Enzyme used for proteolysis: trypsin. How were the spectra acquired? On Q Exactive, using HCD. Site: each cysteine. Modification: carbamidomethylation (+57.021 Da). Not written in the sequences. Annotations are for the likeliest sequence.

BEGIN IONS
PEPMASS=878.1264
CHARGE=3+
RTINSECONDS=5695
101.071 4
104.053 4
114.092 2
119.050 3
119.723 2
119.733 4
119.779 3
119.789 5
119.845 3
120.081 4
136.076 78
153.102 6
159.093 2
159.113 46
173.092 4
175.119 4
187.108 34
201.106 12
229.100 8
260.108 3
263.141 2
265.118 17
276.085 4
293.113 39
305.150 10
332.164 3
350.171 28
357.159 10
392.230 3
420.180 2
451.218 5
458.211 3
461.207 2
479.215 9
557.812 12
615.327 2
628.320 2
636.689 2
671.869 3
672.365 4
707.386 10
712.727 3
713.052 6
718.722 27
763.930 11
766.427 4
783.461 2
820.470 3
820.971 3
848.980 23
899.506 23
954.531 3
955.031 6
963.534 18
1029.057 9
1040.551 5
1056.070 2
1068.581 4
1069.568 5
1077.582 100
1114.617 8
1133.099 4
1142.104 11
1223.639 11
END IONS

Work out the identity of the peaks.
y1 (175.119), y7 (783.461), y7++ (392.230), y10 (1114.617), y10++ (557.812), y11++ (615.327), y12++ (671.869), y13++ (707.386), y14++ (763.930), y15++ (820.470), y16++ (848.980), y17++ (899.506), y18++ (963.534), y19++ (1029.057), y20++ (1077.582), y21++ (1142.104), y22++ (1223.639), b2 (187.108), b3 (350.171), b4 (479.215), y7-NH3 (766.427), y18-H2O++ (954.531), y18-NH3++ (955.031), y20-H2O++ (1068.581), y21-H2O++ (1133.099), b3-H2O (332.164), b4-H2O (461.207), a2 (159.113), a4 (451.218), PM-CO internal (201.106), PM internal (229.100), MQ internal (260.108), VY internal (263.141), YE-CO internal (265.118), YE internal (293.113), PMQ internal (357.159), PMQT internal (458.211), immonium Q (101.071), immonium M (104.053), immonium Y (136.076), y12++ 13C (672.365), y15++ 13C (820.971)

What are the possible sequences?
  SVYEPMQTGLIAIDSMIPIGRGQR (0.99)